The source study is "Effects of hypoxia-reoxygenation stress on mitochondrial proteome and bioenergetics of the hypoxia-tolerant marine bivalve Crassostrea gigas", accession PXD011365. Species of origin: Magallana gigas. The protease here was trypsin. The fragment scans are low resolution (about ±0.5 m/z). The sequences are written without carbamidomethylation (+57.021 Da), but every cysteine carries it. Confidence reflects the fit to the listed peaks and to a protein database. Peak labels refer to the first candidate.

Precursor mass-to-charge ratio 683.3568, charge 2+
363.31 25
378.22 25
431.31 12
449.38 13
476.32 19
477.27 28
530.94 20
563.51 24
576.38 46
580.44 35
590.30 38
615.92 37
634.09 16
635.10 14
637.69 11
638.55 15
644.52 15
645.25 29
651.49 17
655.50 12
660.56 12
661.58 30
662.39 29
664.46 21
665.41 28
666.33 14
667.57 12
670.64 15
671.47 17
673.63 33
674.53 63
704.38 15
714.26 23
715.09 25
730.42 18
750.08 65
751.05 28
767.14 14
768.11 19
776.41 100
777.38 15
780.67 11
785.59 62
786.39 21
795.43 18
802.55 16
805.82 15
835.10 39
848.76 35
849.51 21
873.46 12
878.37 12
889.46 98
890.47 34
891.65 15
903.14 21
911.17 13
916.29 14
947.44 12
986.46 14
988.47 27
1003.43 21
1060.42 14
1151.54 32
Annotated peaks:
y3: 363.31
b3: 378.22
y4: 476.32
b4: 477.27
y9(2+): 576.38
b5: 590.30
y5: 662.39
parent-18(2+): 674.53
b6: 704.38
y6: 776.41
y6 13C: 777.38
b7-17: 873.46
y7: 889.46
y8: 988.47
y9: 1151.54
What it could be:
#1 VDYVINWLTDK (99%)
Modified residues: none | Formula: C64H96N14O19 | Monoisotopic mass: 1364.6976 Da | Bonds covered: 7 of 10 | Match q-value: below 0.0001 | Observed mass: 1364.699 Da | Stretches of unproven order: V1-D2, T9-K11